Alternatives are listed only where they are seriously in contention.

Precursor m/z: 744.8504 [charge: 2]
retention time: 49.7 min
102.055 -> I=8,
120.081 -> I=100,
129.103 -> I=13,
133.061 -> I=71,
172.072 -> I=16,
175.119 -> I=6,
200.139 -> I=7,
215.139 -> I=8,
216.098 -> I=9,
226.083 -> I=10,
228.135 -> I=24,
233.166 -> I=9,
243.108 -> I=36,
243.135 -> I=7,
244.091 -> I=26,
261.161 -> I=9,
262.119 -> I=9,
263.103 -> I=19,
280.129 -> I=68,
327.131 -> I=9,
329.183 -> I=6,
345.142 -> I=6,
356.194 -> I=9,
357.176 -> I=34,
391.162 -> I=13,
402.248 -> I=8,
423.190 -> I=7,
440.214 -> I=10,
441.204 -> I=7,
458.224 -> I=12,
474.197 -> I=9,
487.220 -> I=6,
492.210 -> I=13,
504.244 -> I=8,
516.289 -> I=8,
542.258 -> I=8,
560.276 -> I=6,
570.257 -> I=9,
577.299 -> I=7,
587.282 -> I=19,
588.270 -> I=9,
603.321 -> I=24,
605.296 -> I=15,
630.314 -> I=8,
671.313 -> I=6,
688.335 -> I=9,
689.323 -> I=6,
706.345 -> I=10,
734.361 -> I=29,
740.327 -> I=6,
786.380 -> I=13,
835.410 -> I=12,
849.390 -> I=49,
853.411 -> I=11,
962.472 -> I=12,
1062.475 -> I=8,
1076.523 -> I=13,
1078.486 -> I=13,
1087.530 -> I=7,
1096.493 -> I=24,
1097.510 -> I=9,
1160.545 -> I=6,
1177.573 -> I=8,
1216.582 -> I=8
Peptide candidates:
1) LNETFTFNELFN - 90%
Monoisotopic mass: 1487.6933 Da
Mass error: -4.7 ppm
From protein: Beta-lactamase domain protein (Celly_1302, F0RH89)
Protein's organism: Cellulophaga lytica
Precursor neutral mass: 1487.686 Da
Order not shown by the fragments: L1-N2, N8-E9
Peaks accounted for: 133.06 y1 +N, 280.13 y2 +F, 228.14 b2 +LN, 357.18 b3 +E, 458.22 b4 +T, 605.30 b5 +F, 706.35 b6 +T, 853.41 b7 +F, 1096.49 b9 +NE, 262.12 y2-H2O, 263.10 y2-NH3, 504.24 y4-H2O, 440.21 b4-H2O, 441.20 b4-NH3, 587.28 b5-H2O, 588.27 b5-NH3, 688.34 b6-H2O, 689.32 b6-NH3, 1078.49 b9-H2O, 200.14 a2, 329.18 a3, 577.30 a5, 215.14 EL-CO internal, 216.10 NE-CO internal, 226.08 NE-H2O internal, 233.17 LF-CO internal, 243.14 EL internal, 244.09 NE internal, 261.16 LF internal, 327.13 NET-H2O internal, 345.14 NET internal, 391.16 FNE internal, 492.21 NETF internal, 102.06 imm. E, 120.08 imm. F

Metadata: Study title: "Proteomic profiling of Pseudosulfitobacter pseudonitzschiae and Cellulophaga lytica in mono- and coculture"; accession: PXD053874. The study's record names Cellulophaga lytica and Pseudosulfitobacter pseudonitzschiae. Conditions of this sample: material: cells from agar colonies; medium: RMAR agar (1.2% agar). Peptides were generated by digestion with trypsin. Fragment spectra were generated by HCD and measured on Orbitrap Exploris 480.